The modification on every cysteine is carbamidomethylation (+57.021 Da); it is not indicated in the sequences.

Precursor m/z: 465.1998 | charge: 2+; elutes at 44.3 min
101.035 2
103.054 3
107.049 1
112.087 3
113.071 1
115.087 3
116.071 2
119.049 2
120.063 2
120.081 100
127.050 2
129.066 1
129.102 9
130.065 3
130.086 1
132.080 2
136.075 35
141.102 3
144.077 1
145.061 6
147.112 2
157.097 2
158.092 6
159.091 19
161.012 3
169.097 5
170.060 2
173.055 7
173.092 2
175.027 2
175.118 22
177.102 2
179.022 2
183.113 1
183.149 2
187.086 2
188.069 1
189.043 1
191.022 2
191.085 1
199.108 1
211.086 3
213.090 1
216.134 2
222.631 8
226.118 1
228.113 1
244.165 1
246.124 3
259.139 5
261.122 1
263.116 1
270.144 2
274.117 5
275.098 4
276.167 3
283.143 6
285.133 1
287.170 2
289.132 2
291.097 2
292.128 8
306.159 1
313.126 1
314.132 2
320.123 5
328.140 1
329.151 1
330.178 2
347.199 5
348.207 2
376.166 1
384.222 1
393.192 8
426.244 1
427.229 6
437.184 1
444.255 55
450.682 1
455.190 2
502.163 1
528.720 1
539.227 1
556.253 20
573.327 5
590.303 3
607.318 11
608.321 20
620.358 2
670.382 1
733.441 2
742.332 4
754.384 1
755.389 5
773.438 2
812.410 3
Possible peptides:
1. (carb)-GSWYSMR (85%)
Modifications: carbamylation on the N-terminus
Backbone bonds with an ion: 6 of 6
Source protein: Fibrinogen beta chain (FGB, P02675)
Observed mass: 928.385 Da
Fragment annotation: 136.075 is imm(Y) | 175.118 is y1 | 556.253 is y4 | 159.091 is imm(W) | 393.192 is y3 | 158.092 is y1-NH3 | 742.332 is y5 | 112.087 is imm(R-NH3) | 289.132 is y2-NH3 | 101.035 is b1 | 539.227 is y4-NH3 | 306.159 is y2 | 188.069 is b2 | 376.166 is y3-NH3 | 437.184 is internal-SWY

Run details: The study covers Mycobacterium tuberculosis and Homo sapiens. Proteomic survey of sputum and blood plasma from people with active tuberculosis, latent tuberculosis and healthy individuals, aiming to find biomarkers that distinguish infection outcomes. Conditions of this sample: material: blood plasma; extract: FASP tryptic digest. The protease used was trypsin. The spectra come from Q Exactive, and fragmentation was by HCD.